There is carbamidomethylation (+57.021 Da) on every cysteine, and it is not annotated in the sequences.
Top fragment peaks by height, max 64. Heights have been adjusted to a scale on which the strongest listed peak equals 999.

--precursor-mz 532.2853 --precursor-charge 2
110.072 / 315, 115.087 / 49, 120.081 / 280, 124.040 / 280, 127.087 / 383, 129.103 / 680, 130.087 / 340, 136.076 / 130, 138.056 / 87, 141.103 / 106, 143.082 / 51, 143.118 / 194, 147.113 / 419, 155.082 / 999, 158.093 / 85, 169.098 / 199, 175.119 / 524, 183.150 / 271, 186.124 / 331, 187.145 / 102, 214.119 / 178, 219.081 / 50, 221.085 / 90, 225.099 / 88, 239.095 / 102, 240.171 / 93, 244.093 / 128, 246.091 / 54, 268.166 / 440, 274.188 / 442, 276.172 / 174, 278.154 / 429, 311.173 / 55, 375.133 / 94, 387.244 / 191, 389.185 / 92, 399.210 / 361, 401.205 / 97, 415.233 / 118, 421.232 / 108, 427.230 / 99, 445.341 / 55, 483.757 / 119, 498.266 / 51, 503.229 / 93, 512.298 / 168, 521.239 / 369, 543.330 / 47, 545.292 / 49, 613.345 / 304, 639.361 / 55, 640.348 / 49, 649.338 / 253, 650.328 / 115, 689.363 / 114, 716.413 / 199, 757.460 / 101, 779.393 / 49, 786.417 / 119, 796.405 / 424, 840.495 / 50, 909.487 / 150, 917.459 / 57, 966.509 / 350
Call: PGLFKNEMK
Estimated probability: 99%
Lower-ranked matches: none in contention
PTMs: none
Elemental formula: C48H78N12O13S
Matched intensity: 53%
Cleavages seen: 7 of 8
Taxon: Homo sapiens
Neutral mass: 1062.556 Da
Residues whose order the peaks leave open: N6-E7
Fragment assignments: 147.113 = y1 +K; 278.154 = y2 +M; 521.239 = y4 +NE; 649.338 = y5 +K; 796.405 = y6 +F; 909.487 = y7 +L; 966.509 = y8 +G; 483.757 = y8^2; 155.082 = b2 +PG; 268.166 = b3 +L; 415.233 = b4 +F; 543.330 = b5 +K; 786.417 = b7 +NE; 917.459 = b8 +M; 129.103 = y1-H2O; 130.087 = y1-NH3; 389.185 = y3-H2O; 503.229 = y4-H2O; 639.361 = b6-H2O; 640.348 = b6-NH3; 127.087 = a2; 240.171 = a3; 244.093 = internal NE; 276.172 = internal FK; 375.133 = internal NEM; 120.081 = imm(F)

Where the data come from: Origin (species): Homo sapiens. The experiment used HCD for fragmentation.